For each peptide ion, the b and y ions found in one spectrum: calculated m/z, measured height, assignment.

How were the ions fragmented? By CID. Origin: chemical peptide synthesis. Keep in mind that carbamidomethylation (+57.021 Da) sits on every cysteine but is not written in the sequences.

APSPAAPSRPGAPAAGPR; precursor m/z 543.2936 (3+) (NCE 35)
165.1002 1 y_3^2
169.0972 4 b_2
175.1190 1 y_1
236.1373 1 y_5^2
256.1292 11 b_3
272.1717 1 y_2
284.6637 2 y_6^2
320.1823 1 y_7^2
329.1932 1 y_3
348.6930 1 y_8^2
353.1819 2 b_4
397.2194 3 y_9^2
400.2303 2 y_4
418.2247 4 b_9^2
424.2191 4 b_5
466.7511 3 b_10^2
471.2674 4 y_5
475.2700 2 y_10^2
495.2562 11 b_6
495.2618 11 b_11^2
567.3123 59 y_12^2
568.3202 7 y_6
579.3067 2 b_13^2
592.3090 3 b_7
602.8309 47 y_13^2
638.3495 26 y_14^2
639.3573 4 y_7
650.3439 3 b_15^2
679.3409 3 b_8
686.8759 100 y_15^2
696.3787 1 y_8
727.3810 12 b_17^2
730.3918 75 y_16^2
778.9182 3 y_17^2
793.4315 3 y_9
835.4421 3 b_9
932.4948 1 b_10
949.5327 1 y_10
989.5163 1 b_11
1133.6174 1 y_12

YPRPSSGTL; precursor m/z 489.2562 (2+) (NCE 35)
233.1496 13 y_2
261.1234 4 b_2
290.1711 2 y_3
301.1583 1 b_5^2
344.6743 2 b_6^2
359.1981 6 y_7^2
373.1850 7 b_7^2
377.2031 1 y_4
407.7245 21 y_8^2
417.2245 18 b_3
423.7089 100 b_8^2
464.2351 1 y_5
514.2772 1 b_4
561.2878 17 y_6
601.3093 8 b_5
688.3413 10 b_6
717.3890 13 y_7
745.3628 21 b_7
814.4418 8 y_8
846.4105 46 b_8

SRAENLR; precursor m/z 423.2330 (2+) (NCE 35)
175.1190 35 y_1
222.6137 1 b_4^2
244.1404 16 b_2
279.6352 2 b_5^2
288.2030 9 y_2
301.6665 1 y_5^2
315.1775 6 b_3
336.1772 2 b_6^2
379.7170 9 y_6^2
402.2459 49 y_3
444.2201 33 b_4
531.2885 23 y_4
558.2631 36 b_5
602.3256 100 y_5
671.3471 53 b_6
758.4268 1 y_6

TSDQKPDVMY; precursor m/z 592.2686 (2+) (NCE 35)
182.0812 24 y_1
189.0870 5 b_2
304.1139 6 b_3
313.1216 48 y_2
329.1638 1 b_6^2
412.1901 3 y_3
432.1725 19 b_4
436.2114 6 b_8^2
498.2288 9 y_8^2
501.7317 79 b_9^2
527.2170 1 y_4
541.7448 5 y_9^2
560.2675 27 b_5
624.2698 27 y_5
657.3203 1 b_6
752.3647 15 y_6
772.3472 6 b_7
871.4156 97 b_8
880.4233 11 y_7
995.4503 26 y_8
1002.4561 100 b_9
1082.4823 1 y_9

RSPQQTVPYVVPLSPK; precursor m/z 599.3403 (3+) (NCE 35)
235.1295 1 b_4^2
244.1404 1 b_2
244.1656 1 y_2
271.1708 1 y_5^2
299.1588 1 b_5^2
320.7050 1 y_6^2
331.1976 2 y_3
341.1932 35 b_3
349.6826 12 b_6^2
370.2393 1 y_7^2
399.2169 49 b_7^2
444.2816 3 y_4
447.7432 3 b_8^2
469.2518 3 b_4
500.2973 83 y_9^2
529.2749 7 b_9^2
541.3344 8 y_5
549.8315 3 y_10^2
578.8091 11 b_10^2
597.3104 1 b_5
600.3553 1 y_11^2
628.3433 9 b_11^2
640.4028 7 y_6
698.3580 10 b_6
739.4713 4 y_7
776.9277 4 b_14^2
776.9403 4 y_14^2
797.4265 70 b_7
820.4564 1 y_15^2
825.4541 1 b_15^2
894.4792 1 b_8
902.5346 2 y_8
999.5873 100 y_9
1098.6558 1 y_10
1156.6110 1 b_10
1255.6793 1 b_11

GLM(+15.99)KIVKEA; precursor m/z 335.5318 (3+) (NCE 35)
171.1128 8 b_2
174.0999 1 y_3^2
219.0975 1 y_2
223.6252 1 b_4^2
223.6341 1 y_4^2
280.1673 9 b_5^2
280.1761 9 y_5^2
318.1482 2 b_3
329.7014 1 b_6^2
344.2236 2 y_6^2
347.1925 5 y_3
393.7489 1 b_7^2
417.7413 100 y_7^2
446.2432 17 b_4
446.2609 17 y_4
458.2702 10 b_8^2
474.2834 1 y_8^2
559.3272 2 b_5
559.3450 2 y_5
658.3956 1 b_6
687.4399 1 y_6
786.4906 1 b_7

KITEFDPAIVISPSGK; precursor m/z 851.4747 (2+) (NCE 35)
242.1863 1 b_2
291.1663 1 y_3
343.2340 1 b_3
388.2191 15 y_4
436.2660 1 y_9^2
451.7346 1 b_8^2
472.2766 3 b_4
475.2511 21 y_5
484.7924 1 y_10^2
508.2766 1 b_9^2
542.3058 1 y_11^2
557.8108 1 b_10^2
588.3351 11 y_6
614.3528 1 b_11^2
619.3450 5 b_5
657.8688 1 b_12^2
680.3614 1 y_13^2
687.4036 30 y_7
706.3952 4 b_13^2
730.8852 1 y_14^2
734.3719 58 b_6
778.4219 2 b_15^2
787.4272 2 y_15^2
800.4876 5 y_8
831.4247 1 b_7
871.5247 2 y_9
902.4618 3 b_8
968.5775 100 y_10
1015.5459 21 b_9
1083.6045 27 y_11
1114.6143 12 b_10
1227.6984 21 b_11
1230.6729 22 y_12
1314.7303 16 b_12
1359.7155 9 y_13
1411.7832 1 b_13
1460.7632 29 y_14
1498.8152 1 b_14
1555.8367 1 b_15
1573.8472 8 y_15

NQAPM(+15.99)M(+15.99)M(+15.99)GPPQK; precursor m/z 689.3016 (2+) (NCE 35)
243.1088 18 b_2
275.1714 1 y_2
314.1459 23 b_3
337.1705 1 y_6^2
372.2242 2 y_3
411.1987 1 b_4
469.2769 14 y_4
484.2059 1 y_8^2
526.2984 8 y_5
532.7323 63 y_9^2
558.2341 2 b_5
568.2509 87 y_10^2
632.2802 7 y_11^2
673.3338 6 y_6
705.2695 1 b_6
820.3692 4 y_7
852.3049 5 b_7
909.3263 8 b_8
967.4046 2 y_8
1006.3791 1 b_9
1064.4574 100 y_9
1103.4319 1 b_10
1135.4945 37 y_10
1231.4905 4 b_11

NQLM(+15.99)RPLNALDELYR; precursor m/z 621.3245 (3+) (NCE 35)
175.1190 1 y_1
226.1368 4 y_3^2
243.1088 7 b_2
330.1683 1 b_5^2
338.1823 3 y_2
348.1716 1 y_5^2
356.1928 4 b_3
378.6947 1 b_6^2
404.7136 1 y_6^2
435.2367 3 b_7^2
440.2322 1 y_7^2
451.2664 3 y_3
492.2582 4 b_8^2
497.2536 1 y_8^2
503.2282 2 b_4
527.7767 8 b_9^2
580.3090 6 y_4
584.3188 9 b_10^2
602.3220 3 y_10^2
641.8323 3 b_11^2
659.3293 1 b_5
680.3726 13 y_11^2
695.3359 19 y_5
706.3536 2 b_12^2
753.8903 35 y_12^2
756.3821 1 b_6
762.8956 2 b_13^2
808.4199 8 y_6
810.4323 100 y_13^2
844.4272 1 b_14^2
869.4662 1 b_7
874.4616 1 y_14^2
879.4570 23 y_7
983.5091 1 b_8
993.5000 3 y_8
1054.5463 1 b_9
1106.5841 1 y_9
1167.6302 1 b_10
1203.6368 1 y_10
1282.6572 1 b_11
1411.6998 1 b_12
1506.7733 1 y_12